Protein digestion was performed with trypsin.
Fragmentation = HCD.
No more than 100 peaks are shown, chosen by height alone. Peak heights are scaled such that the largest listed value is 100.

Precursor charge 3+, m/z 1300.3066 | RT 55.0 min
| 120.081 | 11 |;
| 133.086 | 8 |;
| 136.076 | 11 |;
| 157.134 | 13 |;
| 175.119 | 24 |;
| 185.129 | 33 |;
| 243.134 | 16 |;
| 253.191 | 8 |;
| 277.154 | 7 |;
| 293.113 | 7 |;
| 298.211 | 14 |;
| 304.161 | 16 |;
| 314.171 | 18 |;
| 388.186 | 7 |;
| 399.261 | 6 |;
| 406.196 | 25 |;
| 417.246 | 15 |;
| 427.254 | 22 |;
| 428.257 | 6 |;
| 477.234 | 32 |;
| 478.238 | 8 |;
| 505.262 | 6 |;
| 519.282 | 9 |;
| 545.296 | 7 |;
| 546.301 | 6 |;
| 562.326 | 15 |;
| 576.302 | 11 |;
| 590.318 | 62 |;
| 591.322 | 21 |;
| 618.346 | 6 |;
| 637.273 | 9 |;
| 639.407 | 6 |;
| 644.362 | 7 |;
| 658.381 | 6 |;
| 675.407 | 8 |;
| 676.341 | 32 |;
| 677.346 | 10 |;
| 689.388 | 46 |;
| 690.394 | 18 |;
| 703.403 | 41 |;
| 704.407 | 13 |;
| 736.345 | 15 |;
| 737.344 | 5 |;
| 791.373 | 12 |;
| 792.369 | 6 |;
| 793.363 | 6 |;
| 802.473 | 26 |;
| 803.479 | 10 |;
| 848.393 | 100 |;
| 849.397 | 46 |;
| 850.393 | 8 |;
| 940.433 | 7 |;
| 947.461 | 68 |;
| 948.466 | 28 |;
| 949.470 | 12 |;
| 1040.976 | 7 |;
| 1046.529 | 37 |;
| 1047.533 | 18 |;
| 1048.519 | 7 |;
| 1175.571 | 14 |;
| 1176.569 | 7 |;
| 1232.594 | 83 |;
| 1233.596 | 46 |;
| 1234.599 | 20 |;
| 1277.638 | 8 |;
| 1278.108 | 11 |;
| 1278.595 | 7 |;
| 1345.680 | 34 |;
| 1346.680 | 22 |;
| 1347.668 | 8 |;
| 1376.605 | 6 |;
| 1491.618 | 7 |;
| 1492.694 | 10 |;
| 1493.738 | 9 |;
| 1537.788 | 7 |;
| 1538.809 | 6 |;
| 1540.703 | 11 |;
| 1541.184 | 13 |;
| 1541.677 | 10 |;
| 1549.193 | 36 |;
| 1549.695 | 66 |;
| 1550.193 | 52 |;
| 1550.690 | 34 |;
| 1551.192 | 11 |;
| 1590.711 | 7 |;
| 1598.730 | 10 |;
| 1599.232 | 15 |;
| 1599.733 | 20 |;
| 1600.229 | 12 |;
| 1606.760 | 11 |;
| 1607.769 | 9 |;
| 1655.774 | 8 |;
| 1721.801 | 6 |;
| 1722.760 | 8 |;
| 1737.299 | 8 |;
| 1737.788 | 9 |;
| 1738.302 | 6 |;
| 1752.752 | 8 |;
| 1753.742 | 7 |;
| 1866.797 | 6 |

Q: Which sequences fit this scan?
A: IALEYIVPC(+57.02)LHEVGFC(+57.02)YLDNFLGEVVGDC(+57.02)VLER
Assignment confidence: secure, 99%

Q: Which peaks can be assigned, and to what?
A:
| m/z | ion |
|---|---|
| 175.119 | y1 |
| 304.161 | y2 |
| 417.246 | y3 |
| 676.341 | y5 |
| 791.373 | y6 |
| 848.393 | y7 |
| 947.461 | y8 |
| 1046.529 | y9 |
| 1175.571 | y10 |
| 1232.594 | y11 |
| 1345.680 | y12 |
| 1721.801 | y15 |
| 1549.193 | y26(2+) |
| 1598.730 | y27(2+) |
| 185.129 | b2 |
| 298.211 | b3 |
| 427.254 | b4 |
| 590.318 | b5 |
| 703.403 | b6 |
| 802.473 | b7 |
| 1537.788 | b13 |
| 1540.703 | y26-NH3(2+) |
| 157.134 | a2 |
| 399.261 | a4 |
| 562.326 | a5 |
| 675.407 | a6 |
| 243.134 | int(LE) |
| 277.154 | int(YI) |
| 293.113 | int(EY) |
| 314.171 | int(ALE) |
| 388.186 | int(LEY-H2O) |
| 406.196 | int(LEY) |
| 477.234 | int(ALEY) |
| 505.262 | int(EYIV) |
| 519.282 | int(LEYI) |
| 637.273 | int(PC(+57.02)LHE) |
| 736.345 | int(PC(+57.02)LHEV) |
| 120.081 | immonium F |
| 136.076 | immonium Y |
| 428.257 | b4 isotope |
| 478.238 | int(ALEY) isotope |
| 591.322 | b5 isotope |
| 677.346 | y5 isotope |
| 704.407 | b6 isotope |
| 737.344 | int(PC(+57.02)LHEV) isotope |
| 803.479 | b7 isotope |
| 849.397 | y7 isotope |
| 850.393 | y7 2nd isotope |
| 948.466 | y8 isotope |
| 949.470 | y8 2nd isotope |
| 1047.533 | y9 isotope |
| 1176.569 | y10 isotope |
| 1233.596 | y11 isotope |
| 1234.599 | y11 2nd isotope |
| 1346.680 | y12 isotope |
| 1549.695 | y26(2+) isotope |
| 1550.193 | y26(2+) 2nd isotope |
| 1550.690 | y26(2+) 3rd isotope |
| 1599.232 | y27(2+) isotope |
| 1599.733 | y27(2+) 2nd isotope |
| 1600.229 | y27(2+) 3rd isotope |

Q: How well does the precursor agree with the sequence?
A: Using the theoretical m/z of 1300.2999, one obtains an error of +5.1 ppm.

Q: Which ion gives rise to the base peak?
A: The ion at m/z 848.393 is y7, corresponding to the last 7 residues (GDCVLER), charge 1+.

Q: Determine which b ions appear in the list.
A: b2, b3, b4, b5, b6, b7 and b13.

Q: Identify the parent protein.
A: Prolyl hydroxylase EGLN3 (EGLN3, Q9H6Z9), residues 14 to 46.